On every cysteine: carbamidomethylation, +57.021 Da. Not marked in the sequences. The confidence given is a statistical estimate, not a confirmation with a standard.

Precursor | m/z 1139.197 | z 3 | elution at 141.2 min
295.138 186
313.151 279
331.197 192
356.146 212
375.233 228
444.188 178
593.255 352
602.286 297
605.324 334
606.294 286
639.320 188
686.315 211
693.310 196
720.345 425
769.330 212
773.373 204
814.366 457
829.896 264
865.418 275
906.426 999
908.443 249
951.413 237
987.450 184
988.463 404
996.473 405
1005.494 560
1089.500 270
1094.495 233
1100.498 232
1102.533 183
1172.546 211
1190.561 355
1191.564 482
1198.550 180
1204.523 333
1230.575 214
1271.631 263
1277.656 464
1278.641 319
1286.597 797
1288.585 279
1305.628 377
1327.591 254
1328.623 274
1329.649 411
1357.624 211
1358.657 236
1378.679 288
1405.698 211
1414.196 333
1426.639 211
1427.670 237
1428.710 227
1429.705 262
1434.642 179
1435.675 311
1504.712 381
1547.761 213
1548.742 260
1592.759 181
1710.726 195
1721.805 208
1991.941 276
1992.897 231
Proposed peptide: FSGTNVETDFVEVPSQMLENWVWDTESLR
How sure: 90%
Modified residues: none; Bonds covered: 11 of 28; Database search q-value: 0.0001
Labelled peaks: 295.138 -> internal PSQ-H2O, 313.151 -> internal PSQ, 375.233 -> y3+, 444.188 -> internal PSQM, 605.324 -> y5+, 606.294 -> b6+, 686.315 -> internal PSQMLE, 720.345 -> y6+, 906.426 -> y7+, 951.413 -> b9+, 987.450 -> y16-NH3++, 988.463 -> y8-NH3+, 1005.494 -> y8+, 1191.564 -> y9+, 1288.585 -> y10-NH3+, 1305.628 -> y10+, 1434.642 -> y11+, 1504.712 -> b14-H2O+, 1547.761 -> y12+

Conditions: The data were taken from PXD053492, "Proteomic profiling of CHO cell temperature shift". organism=Cricetulus griseus. Sample details: strain: CHO-K1 (monoclonal antibody producing); material: cells; medium: SFM-II; treatment: 37 °C (no shift). Protease for the digest: trypsin. Which instrument and fragmentation? Orbitrap Eclipse and HCD.